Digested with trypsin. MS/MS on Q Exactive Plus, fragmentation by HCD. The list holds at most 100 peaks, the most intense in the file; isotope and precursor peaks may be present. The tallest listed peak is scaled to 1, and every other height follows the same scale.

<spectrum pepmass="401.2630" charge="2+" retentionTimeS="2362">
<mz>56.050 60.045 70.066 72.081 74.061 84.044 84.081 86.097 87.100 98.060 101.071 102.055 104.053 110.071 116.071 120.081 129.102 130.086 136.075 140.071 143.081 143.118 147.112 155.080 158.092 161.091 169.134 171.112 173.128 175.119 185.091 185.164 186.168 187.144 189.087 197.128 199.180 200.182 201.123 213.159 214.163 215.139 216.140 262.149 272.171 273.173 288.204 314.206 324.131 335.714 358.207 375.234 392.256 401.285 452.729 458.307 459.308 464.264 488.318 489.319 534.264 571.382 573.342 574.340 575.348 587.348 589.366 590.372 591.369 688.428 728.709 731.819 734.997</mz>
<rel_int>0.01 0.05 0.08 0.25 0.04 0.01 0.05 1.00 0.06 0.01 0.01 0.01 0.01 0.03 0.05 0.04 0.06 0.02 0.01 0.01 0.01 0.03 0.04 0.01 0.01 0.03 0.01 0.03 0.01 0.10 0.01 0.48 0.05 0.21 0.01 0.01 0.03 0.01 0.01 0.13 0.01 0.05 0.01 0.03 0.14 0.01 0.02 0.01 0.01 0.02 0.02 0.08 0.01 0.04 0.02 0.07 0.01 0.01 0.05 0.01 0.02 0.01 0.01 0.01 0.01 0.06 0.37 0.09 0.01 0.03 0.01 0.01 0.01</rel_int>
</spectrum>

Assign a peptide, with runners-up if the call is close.
LVTLLSR
Confidence: 98%

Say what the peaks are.
175.119: y1, 262.149: y2, 375.234: y3, 488.318: y4, 589.366: y5, 688.428: y6, 213.159: b2, 314.206: b3, 158.092: y1-NH3, 358.207: y3-NH3, 335.714: y6-H2O++, 185.164: a2, 392.256: p-H2O++, 173.128: internal VT-CO, 187.144: internal TL-CO, 197.128: internal TL-H2O, 201.123: internal VT, 215.139: internal TL, 60.045: immonium S, 72.081: immonium V, 74.061: immonium T, 86.097: immonium L/I, 87.100: immonium L/I 13C, 186.168: a2 13C, 214.163: b2 13C, 216.140: internal TL 13C, 489.319: y4 13C, 590.372: y5 13C, 591.369: y5 13C2

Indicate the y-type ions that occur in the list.
y1, y2, y3, y4, y5 and y6.

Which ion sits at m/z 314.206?
That peak, m/z 314.206, is b3: the first 3 residues (LVT), charge 1+.

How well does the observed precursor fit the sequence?
The m/z should be 401.2633 in theory, so the error is -0.7 ppm.